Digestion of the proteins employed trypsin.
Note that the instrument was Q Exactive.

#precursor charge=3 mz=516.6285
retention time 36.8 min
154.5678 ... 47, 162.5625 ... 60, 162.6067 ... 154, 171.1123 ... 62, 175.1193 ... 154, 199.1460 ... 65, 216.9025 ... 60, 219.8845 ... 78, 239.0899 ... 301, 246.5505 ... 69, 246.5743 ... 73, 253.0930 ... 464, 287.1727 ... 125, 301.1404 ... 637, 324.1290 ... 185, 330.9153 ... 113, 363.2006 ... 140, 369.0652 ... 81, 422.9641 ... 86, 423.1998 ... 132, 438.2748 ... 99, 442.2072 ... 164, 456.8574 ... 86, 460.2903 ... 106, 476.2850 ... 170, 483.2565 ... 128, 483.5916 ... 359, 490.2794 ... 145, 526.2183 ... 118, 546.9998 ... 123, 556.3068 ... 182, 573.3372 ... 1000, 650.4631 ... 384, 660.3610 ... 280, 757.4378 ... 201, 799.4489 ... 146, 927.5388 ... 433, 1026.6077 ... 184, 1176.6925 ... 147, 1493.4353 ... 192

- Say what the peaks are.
  171.1123: y3 2+; 438.2748: y4; 757.4378: y6; 927.5388: y8; 1026.6077: y9; 253.0930: b2; 324.1290: b3; 423.1998: b4; 490.2794: int. GIYR

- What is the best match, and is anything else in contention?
  DHAVVVGIYRPPPK
Estimated probability: 99%

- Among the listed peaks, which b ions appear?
  b2, b3 and b4.

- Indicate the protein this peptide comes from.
  rRNA 2'-O-methyltransferase fibrillarin (LOC113115889, A0A6P6R1J1, Carassius auratus), residues 300 to 313; number of other genes with the same peptide: 1.

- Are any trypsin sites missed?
  There are none.